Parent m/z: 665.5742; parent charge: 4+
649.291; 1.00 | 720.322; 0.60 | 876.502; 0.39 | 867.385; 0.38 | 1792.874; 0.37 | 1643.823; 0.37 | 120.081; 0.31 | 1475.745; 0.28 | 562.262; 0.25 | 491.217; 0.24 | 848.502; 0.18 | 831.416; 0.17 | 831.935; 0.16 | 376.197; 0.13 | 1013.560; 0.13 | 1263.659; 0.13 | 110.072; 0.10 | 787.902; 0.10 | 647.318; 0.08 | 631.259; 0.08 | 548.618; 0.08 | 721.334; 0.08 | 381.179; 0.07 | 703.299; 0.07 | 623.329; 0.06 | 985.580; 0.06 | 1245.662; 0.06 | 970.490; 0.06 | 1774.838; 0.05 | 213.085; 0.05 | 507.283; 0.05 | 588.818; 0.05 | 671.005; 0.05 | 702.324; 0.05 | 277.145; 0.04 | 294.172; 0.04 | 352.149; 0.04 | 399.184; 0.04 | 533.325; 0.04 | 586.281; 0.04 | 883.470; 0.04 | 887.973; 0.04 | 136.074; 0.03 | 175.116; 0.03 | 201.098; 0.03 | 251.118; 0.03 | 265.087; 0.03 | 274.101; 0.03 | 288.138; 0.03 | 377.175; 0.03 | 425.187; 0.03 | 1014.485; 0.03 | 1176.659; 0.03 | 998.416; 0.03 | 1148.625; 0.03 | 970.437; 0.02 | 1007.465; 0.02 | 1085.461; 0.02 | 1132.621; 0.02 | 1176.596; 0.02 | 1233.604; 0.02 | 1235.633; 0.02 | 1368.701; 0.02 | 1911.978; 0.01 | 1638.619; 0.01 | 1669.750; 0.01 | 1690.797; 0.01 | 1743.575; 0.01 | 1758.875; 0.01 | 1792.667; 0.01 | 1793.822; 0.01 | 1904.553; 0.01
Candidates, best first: {"HRGPITTIHYSPDVSMFASADSNR": 0.99}
Modifications: none | Error: +2.6 ppm | Share of listed intensity explained: 83% | Bonds covered: 15 of 23 | Measured neutral mass: 2658.268 Da
Marked peaks:
175.116: y1+ +R
376.197: y3+ +SN
491.217: y4+ +D
562.262: y5+ +A
649.291: y6+ +S
720.322: y7+ +A
867.385: y8+ +F
1085.461: y10+ +SM
294.172: b2+ +HR
876.502: b8+
1013.560: b9+ +H
507.283: b9++
588.818: b10++ +Y
1263.659: b11+ +S
1475.745: b13+ +PD
787.902: b14++ +V
831.416: b15++ +S
1792.874: b16+ +M
970.490: b17++ +F
647.318: b17+++
671.005: b18+++ +A
702.324: y7-H2O+
703.299: y7-NH3+
352.149: y7-NH3++
277.145: b2-NH3+
1245.662: b11-H2O+
623.329: b11-H2O++
1643.823: b15-H2O+
1774.838: b16-H2O+
848.502: a8+
213.085: internal PD
274.101: internal SAD
399.184: internal SPDV
110.072: H immonium
120.081: F immonium
136.074: Y immonium

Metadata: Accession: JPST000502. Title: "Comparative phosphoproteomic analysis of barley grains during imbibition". Sample details: organism: Hordeum vulgare; strain: Golden Promise; material: embryo; extract: phosphopeptide enrichment (HAMMOC, titania). Proteolytic enzyme: trypsin. MS/MS acquired on TripleTOF 5600.